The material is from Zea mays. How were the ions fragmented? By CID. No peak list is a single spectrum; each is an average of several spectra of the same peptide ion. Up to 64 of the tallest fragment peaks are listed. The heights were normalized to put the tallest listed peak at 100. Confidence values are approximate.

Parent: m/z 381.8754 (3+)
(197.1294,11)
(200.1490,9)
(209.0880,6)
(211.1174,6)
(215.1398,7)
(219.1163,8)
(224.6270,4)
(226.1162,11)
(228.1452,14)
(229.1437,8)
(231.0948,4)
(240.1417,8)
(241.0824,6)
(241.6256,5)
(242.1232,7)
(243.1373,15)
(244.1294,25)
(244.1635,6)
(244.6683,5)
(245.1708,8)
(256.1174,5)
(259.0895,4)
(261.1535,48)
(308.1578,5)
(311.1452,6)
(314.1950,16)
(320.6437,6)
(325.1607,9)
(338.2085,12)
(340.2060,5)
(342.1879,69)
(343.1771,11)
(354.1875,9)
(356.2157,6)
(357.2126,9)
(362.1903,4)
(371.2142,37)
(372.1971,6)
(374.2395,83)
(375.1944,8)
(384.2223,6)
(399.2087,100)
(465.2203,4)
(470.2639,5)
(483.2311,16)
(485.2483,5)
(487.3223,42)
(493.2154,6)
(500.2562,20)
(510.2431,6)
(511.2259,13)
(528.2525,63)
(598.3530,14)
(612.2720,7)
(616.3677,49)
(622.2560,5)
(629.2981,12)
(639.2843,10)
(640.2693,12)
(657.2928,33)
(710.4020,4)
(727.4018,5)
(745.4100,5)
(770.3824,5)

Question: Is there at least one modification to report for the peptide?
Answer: No modification to report.

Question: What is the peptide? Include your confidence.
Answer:
#1 RANGEELLNK (99%)

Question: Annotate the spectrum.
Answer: a2 = 200.1490; b2-NH3 = 211.1174; EL-CO internal = 215.1398; b2 = 228.1452; EE-CO internal = 231.0948; EE-H2O internal = 241.0824; EL internal = 243.1373; y2-NH3 = 244.1294; y4^2 = 244.1635; b5-NH3^2 = 256.1174; EE internal = 259.0895; y2 = 261.1535; a3 = 314.1950; b3-NH3 = 325.1607; ELL-H2O internal = 338.2085; b3 = 342.1879; ELL internal = 356.2157; y3-NH3 = 357.2126; a4 = 371.2142; y3 = 374.2395; b4 = 399.2087; ELLN internal = 470.2639; y9-H2O^2 = 485.2483; y4 = 487.3223; a5 = 500.2562; b5-H2O = 510.2431; b5-NH3 = 511.2259; b5 = 528.2525; y5-H2O = 598.3530; y5 = 616.3677; a6 = 629.2981; b6-H2O = 639.2843; b6-NH3 = 640.2693; b6 = 657.2928; y6-H2O = 727.4018; y6 = 745.4100; b7 = 770.3824

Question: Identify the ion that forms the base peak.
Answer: At m/z 399.2087: b4, corresponding to the first 4 residues (RANG), charge 1+.

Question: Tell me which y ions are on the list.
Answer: y2, y3, y4, y5 and y6.